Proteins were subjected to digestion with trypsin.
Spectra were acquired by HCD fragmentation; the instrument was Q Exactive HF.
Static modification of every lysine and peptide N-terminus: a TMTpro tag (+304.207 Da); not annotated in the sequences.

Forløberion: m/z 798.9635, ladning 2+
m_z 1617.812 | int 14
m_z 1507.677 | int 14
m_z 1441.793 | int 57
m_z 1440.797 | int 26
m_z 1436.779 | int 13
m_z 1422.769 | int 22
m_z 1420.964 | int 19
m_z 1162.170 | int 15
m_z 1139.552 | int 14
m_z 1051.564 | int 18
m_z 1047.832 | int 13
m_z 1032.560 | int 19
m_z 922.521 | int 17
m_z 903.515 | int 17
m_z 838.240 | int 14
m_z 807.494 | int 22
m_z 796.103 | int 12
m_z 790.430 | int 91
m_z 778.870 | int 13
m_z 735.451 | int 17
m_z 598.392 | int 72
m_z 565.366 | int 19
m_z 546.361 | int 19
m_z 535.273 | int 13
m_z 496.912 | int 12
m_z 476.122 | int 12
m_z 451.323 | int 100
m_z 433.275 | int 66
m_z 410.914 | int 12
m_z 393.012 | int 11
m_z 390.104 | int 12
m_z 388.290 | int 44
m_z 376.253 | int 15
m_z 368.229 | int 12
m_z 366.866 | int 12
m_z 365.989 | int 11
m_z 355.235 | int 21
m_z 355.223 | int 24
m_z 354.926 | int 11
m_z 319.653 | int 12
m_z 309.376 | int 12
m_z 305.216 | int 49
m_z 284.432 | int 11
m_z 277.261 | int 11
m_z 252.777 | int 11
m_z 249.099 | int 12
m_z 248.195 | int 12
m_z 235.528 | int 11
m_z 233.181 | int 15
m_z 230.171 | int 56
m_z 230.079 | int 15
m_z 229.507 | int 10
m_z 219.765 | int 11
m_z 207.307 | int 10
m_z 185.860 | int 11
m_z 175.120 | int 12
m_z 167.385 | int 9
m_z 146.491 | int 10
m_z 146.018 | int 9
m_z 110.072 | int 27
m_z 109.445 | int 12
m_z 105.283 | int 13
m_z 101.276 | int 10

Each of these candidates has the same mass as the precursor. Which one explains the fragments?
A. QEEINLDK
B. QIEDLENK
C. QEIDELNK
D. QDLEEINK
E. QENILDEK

Answer: B
A count of matched b and y ions gives 2 for A, 10 for B, 7 for C, 6 for D and 2 for E.

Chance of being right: 99%
Peak annotations:
m/z 451.323: y1+
m/z 790.430: b4+
m/z 433.275: b1+
m/z 305.216: cleaved tag
m/z 807.494: y4+
m/z 565.366: y2+
m/z 546.361: b2+
m/z 1032.560: b6+
m/z 1051.564: y6+
m/z 903.515: b5+
m/z 922.521: y5+